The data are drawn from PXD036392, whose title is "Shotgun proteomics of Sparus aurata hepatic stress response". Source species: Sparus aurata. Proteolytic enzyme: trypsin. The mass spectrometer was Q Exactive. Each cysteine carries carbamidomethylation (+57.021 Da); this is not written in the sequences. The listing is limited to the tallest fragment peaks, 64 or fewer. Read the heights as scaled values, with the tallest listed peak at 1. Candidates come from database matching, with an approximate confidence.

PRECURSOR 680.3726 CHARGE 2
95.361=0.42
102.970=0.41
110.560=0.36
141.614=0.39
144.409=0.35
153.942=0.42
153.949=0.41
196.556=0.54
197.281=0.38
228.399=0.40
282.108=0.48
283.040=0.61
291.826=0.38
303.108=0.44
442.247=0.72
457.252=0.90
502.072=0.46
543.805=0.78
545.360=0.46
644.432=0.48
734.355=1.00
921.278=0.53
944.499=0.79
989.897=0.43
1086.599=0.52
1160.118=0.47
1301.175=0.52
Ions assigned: 545.360 -> y5, 644.432 -> y6 +V, 1086.599 -> y10, 543.805 -> y10++
Candidates, best first: {"VSSPDTEVTVVVK": 0.90}
Calculated monoisotopic mass: 1358.7293 Da
Mass error: +1.0 ppm
Explained intensity: 16%
Protein's organism: Sparus aurata
Stretches of unproven order: V1-S3, P4-E7, T9-K13